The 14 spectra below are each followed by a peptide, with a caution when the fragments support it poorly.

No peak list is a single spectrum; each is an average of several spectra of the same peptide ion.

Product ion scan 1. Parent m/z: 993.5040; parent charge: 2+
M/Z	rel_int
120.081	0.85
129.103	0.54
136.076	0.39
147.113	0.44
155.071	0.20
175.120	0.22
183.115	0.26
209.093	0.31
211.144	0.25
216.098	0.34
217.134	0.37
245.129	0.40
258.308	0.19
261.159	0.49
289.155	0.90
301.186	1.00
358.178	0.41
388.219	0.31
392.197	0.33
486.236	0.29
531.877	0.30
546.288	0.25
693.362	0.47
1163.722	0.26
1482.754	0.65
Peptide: (+27.99)-FLSQPFFVAEVFTGSPGK
Confidence in the match: 65%
Next best: FLS(+27.99)QPFFVAEVFTGSPGK, 25%
Too few site-determining ions to place the modification firmly.
Fragment assignments for the leading candidate: 120.081 is F immonium; 129.103 is y1-H2O; 147.113 is y1; 216.098 is internal SQ; 217.134 is internal PF-CO; 245.129 is internal PF; 261.159 is a2; 289.155 is b2; 301.186 is y3; 358.178 is b3-H2O; 388.219 is y4; 392.197 is internal PFF; 486.236 is b4-H2O; 546.288 is y6; 693.362 is y7; 1482.754 is y14

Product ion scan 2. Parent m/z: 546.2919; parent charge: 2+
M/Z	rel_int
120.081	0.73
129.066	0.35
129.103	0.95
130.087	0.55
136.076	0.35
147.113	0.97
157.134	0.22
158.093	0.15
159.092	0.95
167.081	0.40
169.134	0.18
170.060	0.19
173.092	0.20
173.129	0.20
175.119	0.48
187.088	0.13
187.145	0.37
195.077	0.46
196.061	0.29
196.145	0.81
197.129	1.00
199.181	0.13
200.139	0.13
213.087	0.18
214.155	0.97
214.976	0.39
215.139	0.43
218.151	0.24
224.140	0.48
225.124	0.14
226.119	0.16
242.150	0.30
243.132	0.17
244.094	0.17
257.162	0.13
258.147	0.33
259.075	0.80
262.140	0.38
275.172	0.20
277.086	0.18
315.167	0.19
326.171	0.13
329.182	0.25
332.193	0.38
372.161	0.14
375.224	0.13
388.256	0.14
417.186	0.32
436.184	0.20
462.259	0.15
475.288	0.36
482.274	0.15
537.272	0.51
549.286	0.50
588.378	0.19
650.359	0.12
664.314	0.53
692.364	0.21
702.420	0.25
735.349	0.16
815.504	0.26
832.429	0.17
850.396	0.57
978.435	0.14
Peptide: EM(+15.99)LNLSLQK
Confidence in the match: 99%
Next best: none close
Fragment assignments: 129.103 is y1-H2O; 130.087 is y1-NH3; 147.113 is y1; 213.087 is b2-CH4SO; 257.162 is y2-H2O; 258.147 is y2-NH3; 259.075 is b2-H2O; 275.172 is y2; 277.086 is b2; 315.167 is internal NLS; 326.171 is b3-CH4SO; 329.182 is internal SLQ; 372.161 is b3-H2O; 388.256 is y3; 475.288 is y4; 588.378 is y5; 702.420 is y6; 815.504 is y7

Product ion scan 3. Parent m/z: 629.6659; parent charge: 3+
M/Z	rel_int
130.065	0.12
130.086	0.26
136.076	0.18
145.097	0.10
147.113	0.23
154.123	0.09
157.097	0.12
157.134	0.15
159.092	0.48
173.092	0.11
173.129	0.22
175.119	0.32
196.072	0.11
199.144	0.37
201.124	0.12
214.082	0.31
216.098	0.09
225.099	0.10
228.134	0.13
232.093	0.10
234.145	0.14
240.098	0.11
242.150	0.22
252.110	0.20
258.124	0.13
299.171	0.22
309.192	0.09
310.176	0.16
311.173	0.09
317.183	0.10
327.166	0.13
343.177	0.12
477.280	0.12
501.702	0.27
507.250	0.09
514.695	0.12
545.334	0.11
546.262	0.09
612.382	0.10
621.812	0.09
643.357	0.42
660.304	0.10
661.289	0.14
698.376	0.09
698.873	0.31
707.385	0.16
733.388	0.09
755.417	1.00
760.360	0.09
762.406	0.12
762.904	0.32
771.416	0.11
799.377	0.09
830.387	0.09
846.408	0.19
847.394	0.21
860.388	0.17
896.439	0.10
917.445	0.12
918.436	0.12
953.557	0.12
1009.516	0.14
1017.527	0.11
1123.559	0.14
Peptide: GSSLQQGFQK(+71.04)PAQAVNR
Confidence in the match: 60%
Next best: none close
Fragment assignments: 175.119 is y1; 214.082 is b3-H2O; 232.093 is b3; 327.166 is b4-H2O; 755.417 is y7

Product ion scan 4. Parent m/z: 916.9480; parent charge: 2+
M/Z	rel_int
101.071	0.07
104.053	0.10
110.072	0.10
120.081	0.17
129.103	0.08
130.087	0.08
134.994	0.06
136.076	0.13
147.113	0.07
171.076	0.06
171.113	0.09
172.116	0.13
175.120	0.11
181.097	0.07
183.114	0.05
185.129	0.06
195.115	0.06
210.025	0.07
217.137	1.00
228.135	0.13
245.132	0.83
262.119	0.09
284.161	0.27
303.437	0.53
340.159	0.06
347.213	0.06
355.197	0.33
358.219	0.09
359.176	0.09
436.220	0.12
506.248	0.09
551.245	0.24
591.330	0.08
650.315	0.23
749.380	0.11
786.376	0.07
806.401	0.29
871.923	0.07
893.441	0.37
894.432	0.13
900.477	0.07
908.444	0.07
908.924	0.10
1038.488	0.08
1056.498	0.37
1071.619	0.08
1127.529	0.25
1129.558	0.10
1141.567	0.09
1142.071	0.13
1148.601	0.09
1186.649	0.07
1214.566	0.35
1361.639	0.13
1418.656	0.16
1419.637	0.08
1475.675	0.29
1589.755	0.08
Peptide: MIIGGFSAYSGVVDWAK(+31.99)
Confidence in the match: 99%
Next best: none close
Fragment assignments: 104.053 is M immonium; 120.081 is F immonium; 136.076 is Y immonium; 171.113 is internal IG; 217.137 is a2; 228.135 is internal IGG; 245.132 is b2; 262.119 is internal GGF; 358.219 is b3; 436.220 is y3; 551.245 is y4; 650.315 is y5; 749.380 is y6; 786.376 is y15-NH3++; 806.401 is y7; 893.441 is y8; 894.432 is y8 isotope; 908.444 is precursor-NH3++; 1038.488 is y9-H2O; 1056.498 is y9; 1127.529 is y10; 1214.566 is y11; 1361.639 is y12; 1418.656 is y13; 1419.637 is y13 isotope; 1475.675 is y14

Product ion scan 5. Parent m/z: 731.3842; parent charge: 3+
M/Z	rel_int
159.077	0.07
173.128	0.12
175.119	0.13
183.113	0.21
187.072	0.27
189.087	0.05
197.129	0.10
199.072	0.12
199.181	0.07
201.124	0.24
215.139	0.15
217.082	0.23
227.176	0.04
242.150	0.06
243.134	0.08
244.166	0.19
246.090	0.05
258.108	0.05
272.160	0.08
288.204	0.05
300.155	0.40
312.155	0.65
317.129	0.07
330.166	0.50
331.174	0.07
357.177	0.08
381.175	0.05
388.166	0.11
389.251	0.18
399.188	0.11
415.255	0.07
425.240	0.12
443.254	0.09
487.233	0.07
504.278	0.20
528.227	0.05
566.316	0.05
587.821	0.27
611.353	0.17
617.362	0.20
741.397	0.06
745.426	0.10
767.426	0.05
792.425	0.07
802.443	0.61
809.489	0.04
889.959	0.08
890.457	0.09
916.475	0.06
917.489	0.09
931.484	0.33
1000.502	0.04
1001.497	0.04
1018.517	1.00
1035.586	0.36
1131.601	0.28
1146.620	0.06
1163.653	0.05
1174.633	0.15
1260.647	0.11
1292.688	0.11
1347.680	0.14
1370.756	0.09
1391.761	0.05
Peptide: GEILGGMAAVEQPEK(+71.04)PAAQPK
Confidence in the match: 90%
Next best: none close
Fragment assignments: 159.077 is a2; 187.072 is b2; 244.166 is y2; 272.160 is a3; 300.155 is b3; 611.353 is y6; 890.457 is y17++; 1146.620 is y10-H2O

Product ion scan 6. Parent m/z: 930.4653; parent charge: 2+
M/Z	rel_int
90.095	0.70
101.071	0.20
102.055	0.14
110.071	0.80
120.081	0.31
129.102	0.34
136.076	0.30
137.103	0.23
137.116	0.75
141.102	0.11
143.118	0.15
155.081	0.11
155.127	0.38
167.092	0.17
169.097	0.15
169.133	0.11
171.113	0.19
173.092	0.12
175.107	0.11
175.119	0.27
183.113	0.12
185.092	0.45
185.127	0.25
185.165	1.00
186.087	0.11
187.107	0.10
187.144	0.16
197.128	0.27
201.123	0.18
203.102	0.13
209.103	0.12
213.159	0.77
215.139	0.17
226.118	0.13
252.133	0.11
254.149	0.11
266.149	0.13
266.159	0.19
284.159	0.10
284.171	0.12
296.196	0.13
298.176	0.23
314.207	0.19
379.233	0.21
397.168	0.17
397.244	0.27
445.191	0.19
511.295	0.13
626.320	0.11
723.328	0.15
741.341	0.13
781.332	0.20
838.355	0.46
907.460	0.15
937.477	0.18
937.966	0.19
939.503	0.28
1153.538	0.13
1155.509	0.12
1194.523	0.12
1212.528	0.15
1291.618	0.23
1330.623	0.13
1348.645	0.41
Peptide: IVTTLGPATDR(+0.98)DNN(+0.98)LEK(+0.98)
Confidence in the match: 30%
Next best: IVTTLGPATDR(+0.98)DN(+0.98)NLEK(+0.98), 30%
Too few site-determining ions to place the modification firmly.
Fragment assignments for the leading candidate: 102.055 is E immonium; 185.165 is a2; 213.159 is b2; 296.196 is b3-H2O; 314.207 is b3; 397.244 is b4-H2O; 723.328 is y13++

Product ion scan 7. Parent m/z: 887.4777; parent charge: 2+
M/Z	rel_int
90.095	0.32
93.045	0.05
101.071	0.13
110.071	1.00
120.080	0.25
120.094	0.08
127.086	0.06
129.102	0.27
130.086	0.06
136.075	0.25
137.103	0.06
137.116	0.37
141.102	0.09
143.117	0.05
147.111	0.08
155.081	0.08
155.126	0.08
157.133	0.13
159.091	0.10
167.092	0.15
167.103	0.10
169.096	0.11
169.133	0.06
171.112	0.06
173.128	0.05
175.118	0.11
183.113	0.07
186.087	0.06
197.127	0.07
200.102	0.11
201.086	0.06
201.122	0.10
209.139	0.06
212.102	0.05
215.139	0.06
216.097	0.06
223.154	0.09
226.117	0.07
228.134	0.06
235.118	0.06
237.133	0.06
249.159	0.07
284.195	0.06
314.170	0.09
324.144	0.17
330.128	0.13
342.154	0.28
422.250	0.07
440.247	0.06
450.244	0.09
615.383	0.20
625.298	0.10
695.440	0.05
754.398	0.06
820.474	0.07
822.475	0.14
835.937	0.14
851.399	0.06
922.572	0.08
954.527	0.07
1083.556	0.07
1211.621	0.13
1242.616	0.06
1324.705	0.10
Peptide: AAGLHLQESIAEQGALR(+10.01)
Confidence in the match: 90%
Next best: none close
Fragment assignments: 101.071 is Q immonium; 110.071 is H immonium; 200.102 is b3; 314.170 is internal IAE; 422.250 is a5; 450.244 is b5; 754.398 is y7; 954.527 is y9; 1083.556 is y10; 1211.621 is y11; 1324.705 is y12

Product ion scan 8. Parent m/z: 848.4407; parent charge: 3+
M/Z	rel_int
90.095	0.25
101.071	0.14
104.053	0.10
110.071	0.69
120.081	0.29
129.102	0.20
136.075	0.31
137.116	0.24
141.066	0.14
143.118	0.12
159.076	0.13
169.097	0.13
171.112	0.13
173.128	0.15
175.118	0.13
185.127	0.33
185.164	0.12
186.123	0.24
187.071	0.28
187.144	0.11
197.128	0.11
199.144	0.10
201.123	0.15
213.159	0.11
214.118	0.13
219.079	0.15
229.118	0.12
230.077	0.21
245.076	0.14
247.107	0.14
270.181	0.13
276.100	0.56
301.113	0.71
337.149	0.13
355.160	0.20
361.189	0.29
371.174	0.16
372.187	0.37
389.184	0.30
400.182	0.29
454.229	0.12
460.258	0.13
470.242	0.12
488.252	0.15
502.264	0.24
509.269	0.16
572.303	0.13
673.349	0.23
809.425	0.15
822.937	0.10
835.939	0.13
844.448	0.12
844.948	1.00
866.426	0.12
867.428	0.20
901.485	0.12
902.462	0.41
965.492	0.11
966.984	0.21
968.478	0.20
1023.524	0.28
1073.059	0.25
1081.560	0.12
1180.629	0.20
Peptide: ADNVVLENGGR(+10.01)LDVLTGHTATNTR(+10.01)
Confidence in the match: 90%
Next best: none close
Fragment assignments: 110.071 is H immonium; 159.076 is a2; 185.127 is y1; 187.071 is b2; 301.113 is b3; 372.187 is a4; 400.182 is b4; 572.303 is y5; 673.349 is y6; 835.939 is y16-H2O++; 844.948 is y16++; 867.428 is y8; 968.478 is y9; 1081.560 is y10; 1180.629 is y11

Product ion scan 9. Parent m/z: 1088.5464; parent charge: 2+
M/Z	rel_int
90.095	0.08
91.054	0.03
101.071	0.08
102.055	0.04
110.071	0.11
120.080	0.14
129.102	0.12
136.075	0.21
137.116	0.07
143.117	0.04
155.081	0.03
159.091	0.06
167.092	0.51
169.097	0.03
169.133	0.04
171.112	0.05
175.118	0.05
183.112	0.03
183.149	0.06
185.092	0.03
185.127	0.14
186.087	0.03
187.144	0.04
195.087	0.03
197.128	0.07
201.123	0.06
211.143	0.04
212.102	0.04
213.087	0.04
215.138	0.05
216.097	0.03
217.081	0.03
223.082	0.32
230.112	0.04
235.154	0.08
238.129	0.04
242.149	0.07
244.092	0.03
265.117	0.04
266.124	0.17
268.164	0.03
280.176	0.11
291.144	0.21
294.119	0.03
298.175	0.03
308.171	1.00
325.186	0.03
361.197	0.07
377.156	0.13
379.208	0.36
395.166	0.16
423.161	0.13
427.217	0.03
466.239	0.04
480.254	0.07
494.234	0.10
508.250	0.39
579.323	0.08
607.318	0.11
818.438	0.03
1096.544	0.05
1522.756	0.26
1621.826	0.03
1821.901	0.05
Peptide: IH(+57.02)AEVPLSEMFGYATQLR(+57.02)
Confidence in the match: 50%
Next best: (+57.02)-IHAEVPLSEMFGYATQLR(+57.02), 5%
Too few site-determining ions to place the modification firmly.
Fragment assignments for the leading candidate: 101.071 is Q immonium; 102.055 is E immonium; 110.071 is H immonium; 120.080 is F immonium; 136.075 is Y immonium; 280.176 is a2; 298.175 is internal PLS; 308.171 is b2; 361.197 is b3-H2O; 377.156 is internal H(+57.02)AE-H2O; 379.208 is b3; 395.166 is internal H(+57.02)AE; 427.217 is internal PLSE; 480.254 is a4; 494.234 is internal H(+57.02)AEV; 508.250 is b4; 579.323 is a5; 607.318 is b5

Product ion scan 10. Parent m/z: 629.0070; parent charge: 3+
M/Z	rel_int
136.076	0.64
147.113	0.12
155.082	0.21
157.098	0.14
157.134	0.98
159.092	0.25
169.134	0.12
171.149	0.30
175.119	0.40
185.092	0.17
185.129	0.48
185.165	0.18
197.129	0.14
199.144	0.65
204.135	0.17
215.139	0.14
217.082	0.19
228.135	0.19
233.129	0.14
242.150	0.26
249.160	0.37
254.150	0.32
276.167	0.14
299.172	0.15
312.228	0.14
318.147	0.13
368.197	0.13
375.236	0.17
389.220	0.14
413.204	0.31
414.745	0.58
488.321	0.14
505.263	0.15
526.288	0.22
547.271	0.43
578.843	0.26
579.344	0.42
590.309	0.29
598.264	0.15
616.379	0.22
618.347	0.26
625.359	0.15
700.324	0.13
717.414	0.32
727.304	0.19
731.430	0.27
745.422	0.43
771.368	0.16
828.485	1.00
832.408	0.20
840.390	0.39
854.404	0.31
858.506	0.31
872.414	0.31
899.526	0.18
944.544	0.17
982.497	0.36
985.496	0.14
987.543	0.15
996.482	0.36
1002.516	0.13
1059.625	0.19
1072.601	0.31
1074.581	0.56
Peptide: WK(+71.04)EGEATLAPSLDLVGK
Confidence in the match: 90%
Next best: none close
Fragment assignments: 147.113 is y1; 159.092 is W immonium; 204.135 is y2; 414.745 is y8++; 731.430 is y7; 828.485 is y8; 899.526 is y9

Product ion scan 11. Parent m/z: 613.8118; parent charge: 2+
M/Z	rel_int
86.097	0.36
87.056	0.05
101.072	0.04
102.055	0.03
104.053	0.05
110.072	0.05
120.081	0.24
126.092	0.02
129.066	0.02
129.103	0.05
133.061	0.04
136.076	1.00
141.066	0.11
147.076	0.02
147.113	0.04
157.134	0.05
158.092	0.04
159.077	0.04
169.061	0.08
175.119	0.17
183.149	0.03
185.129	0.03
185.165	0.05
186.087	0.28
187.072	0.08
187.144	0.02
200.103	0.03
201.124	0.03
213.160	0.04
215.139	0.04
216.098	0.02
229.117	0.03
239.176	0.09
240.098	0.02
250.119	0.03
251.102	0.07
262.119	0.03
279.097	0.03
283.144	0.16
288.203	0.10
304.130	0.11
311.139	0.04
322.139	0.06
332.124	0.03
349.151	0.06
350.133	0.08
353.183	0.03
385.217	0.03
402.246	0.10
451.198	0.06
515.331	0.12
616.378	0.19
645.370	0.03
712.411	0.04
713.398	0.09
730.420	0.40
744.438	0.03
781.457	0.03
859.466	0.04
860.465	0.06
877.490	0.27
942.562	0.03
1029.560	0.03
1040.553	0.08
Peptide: ANYF(+0.98)NTLNLR
Confidence in the match: 99%
Next best: none close
Fragment assignments: 86.097 is L/I immonium; 87.056 is N immonium; 120.081 is F immonium; 136.076 is Y immonium; 158.092 is a2; 169.061 is b2-NH3; 175.119 is y1; 186.087 is b2; 187.144 is internal TL-CO; 215.139 is internal TL; 216.098 is internal NT; 288.203 is y2; 332.124 is b3-NH3; 349.151 is b3; 385.217 is y3-NH3; 402.246 is y3; 515.331 is y4; 616.378 is y5; 712.411 is y6-H2O; 713.398 is y6-NH3; 730.420 is y6; 860.465 is y7-H2O

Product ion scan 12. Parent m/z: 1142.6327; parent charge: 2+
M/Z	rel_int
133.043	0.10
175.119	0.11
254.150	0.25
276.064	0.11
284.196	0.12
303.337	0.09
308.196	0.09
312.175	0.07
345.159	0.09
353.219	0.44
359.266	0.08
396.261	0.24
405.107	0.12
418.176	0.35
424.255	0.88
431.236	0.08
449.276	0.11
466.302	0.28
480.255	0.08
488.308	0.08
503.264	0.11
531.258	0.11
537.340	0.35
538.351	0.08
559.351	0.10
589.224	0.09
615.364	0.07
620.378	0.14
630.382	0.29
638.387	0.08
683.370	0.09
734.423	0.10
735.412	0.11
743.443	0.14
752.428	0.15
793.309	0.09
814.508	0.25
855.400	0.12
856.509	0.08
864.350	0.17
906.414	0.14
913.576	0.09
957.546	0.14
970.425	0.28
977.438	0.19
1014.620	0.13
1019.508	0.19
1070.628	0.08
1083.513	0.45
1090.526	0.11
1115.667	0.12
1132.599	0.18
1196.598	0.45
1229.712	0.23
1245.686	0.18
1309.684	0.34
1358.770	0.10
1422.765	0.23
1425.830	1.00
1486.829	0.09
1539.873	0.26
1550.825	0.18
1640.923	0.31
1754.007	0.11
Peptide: AC(+57.02)IG(+15.99)IITNPVNTTVAIAAEVLK
Confidence in the match: 99%
Next best: none close
Fragment assignments: 133.043 is C(cam) immonium; 284.196 is internal VAI; 345.159 is b3; 359.266 is y3; 418.176 is b4; 488.308 is y4; 503.264 is a5; 531.258 is b5; 559.351 is y5; 615.364 is y12++; 630.382 is y6; 814.508 is y8; 913.576 is y9; 1014.620 is y10; 1115.667 is y11; 1229.712 is y12; 1425.830 is y14; 1539.873 is y15; 1640.923 is y16; 1754.007 is y17

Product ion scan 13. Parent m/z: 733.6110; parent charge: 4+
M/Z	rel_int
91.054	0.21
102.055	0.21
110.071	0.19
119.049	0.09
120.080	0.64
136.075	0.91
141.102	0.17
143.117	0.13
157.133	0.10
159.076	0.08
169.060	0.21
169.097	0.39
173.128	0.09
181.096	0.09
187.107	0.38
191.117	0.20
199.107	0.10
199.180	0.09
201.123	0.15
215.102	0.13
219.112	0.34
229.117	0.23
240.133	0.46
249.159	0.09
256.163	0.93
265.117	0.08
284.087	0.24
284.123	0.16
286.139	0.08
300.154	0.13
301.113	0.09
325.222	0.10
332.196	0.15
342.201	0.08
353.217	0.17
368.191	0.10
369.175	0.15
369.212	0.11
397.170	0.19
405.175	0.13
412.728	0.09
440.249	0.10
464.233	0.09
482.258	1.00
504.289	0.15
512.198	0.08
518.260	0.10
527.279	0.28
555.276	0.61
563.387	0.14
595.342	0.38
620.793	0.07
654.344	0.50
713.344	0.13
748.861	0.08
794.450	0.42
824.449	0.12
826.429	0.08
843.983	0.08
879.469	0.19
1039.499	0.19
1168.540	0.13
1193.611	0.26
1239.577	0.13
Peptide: FAIIDAVNGEEYLSGLAEC(+57.02)FHLPEAR(+10.01)
Confidence in the match: 90%
Next best: none close
Fragment assignments: 102.055 is E immonium; 110.071 is H immonium; 120.080 is F immonium; 136.075 is Y immonium; 173.128 is internal LS-CO; 191.117 is a2; 201.123 is internal LS; 219.112 is b2; 229.117 is internal ID; 256.163 is y2; 286.139 is internal DAV; 300.154 is internal IDA; 301.113 is internal NGE; 332.196 is b3; 342.201 is internal IID; 482.258 is y4; 595.342 is y5; 748.861 is y13++; 879.469 is y7; 1039.499 is y8; 1168.540 is y9; 1239.577 is y10

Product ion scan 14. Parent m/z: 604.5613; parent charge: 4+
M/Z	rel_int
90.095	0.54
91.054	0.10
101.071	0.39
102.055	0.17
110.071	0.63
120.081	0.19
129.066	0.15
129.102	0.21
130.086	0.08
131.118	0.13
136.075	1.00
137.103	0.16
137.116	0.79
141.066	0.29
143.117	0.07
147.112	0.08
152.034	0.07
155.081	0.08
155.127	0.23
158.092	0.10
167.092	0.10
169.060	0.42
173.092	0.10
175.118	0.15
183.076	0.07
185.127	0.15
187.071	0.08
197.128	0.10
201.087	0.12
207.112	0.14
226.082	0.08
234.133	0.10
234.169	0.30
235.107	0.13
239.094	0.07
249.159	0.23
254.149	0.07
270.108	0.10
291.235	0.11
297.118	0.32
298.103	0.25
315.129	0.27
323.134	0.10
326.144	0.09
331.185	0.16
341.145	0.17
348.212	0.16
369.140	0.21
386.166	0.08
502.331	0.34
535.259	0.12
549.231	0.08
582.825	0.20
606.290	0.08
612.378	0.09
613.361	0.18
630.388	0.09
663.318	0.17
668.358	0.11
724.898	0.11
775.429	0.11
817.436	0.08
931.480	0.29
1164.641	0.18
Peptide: ANEAYLQGQLGNPKGEDQPNK(+8.01)K(+8.01)
Confidence in the match: 90%
Next best: none close
Fragment assignments: 101.071 is Q immonium; 102.055 is E immonium; 136.075 is Y immonium; 137.116 is y1-H2O; 155.127 is y1; 158.092 is a2; 169.060 is b2-NH3; 291.235 is y2; 297.118 is b3-H2O; 298.103 is b3-NH3; 315.129 is b3; 341.145 is internal DQP; 348.212 is internal PNK(+8.01); 369.140 is b4-NH3; 386.166 is b4; 502.331 is y4; 549.231 is b5; 613.361 is y5-NH3; 630.388 is y5; 931.480 is y8

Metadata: Material from Escherichia coli was analysed. Which fragmentation method? HCD.